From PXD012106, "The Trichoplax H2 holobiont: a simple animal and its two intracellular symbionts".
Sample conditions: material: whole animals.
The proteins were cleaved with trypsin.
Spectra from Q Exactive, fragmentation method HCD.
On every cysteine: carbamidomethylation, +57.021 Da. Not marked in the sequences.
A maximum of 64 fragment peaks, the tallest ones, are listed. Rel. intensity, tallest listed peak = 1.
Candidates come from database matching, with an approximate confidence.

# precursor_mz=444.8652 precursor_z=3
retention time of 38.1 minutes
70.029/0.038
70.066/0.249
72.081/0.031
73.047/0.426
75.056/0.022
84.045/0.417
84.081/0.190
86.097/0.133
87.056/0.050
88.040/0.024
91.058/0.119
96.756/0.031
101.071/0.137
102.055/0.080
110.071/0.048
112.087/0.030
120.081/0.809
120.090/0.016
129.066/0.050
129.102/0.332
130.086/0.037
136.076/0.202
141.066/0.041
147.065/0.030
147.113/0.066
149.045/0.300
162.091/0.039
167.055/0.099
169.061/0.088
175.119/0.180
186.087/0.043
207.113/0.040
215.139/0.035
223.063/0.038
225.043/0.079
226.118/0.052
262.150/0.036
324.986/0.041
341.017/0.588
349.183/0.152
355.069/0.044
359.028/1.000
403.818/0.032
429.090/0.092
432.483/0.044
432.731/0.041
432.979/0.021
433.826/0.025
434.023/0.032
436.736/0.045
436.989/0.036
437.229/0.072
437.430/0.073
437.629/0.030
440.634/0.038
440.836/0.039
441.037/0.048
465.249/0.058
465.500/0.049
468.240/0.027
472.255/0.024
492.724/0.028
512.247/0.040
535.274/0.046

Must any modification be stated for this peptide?
No reportable modification.

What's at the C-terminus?
That is arginine (R).

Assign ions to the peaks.
y_1 +R	175.119
y_2 +S	262.150
y_3 +S	349.183
y_4 +Y	512.247
y_8(2+)	492.724
a_2	207.113
immonium K-17	84.081
immonium N	87.056
immonium D	88.040
immonium R-17	112.087
immonium F	120.081
immonium Y	136.076

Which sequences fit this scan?
- FSNKDDNYSSR	98%

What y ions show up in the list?
y1, y2, y3, y4 and y8.

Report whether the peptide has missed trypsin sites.
Missed after K4; count 1.

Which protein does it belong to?
RNA helicase (TRIADDRAFT_55837, B3RW01, Trichoplax adhaerens), residues 541 to 551.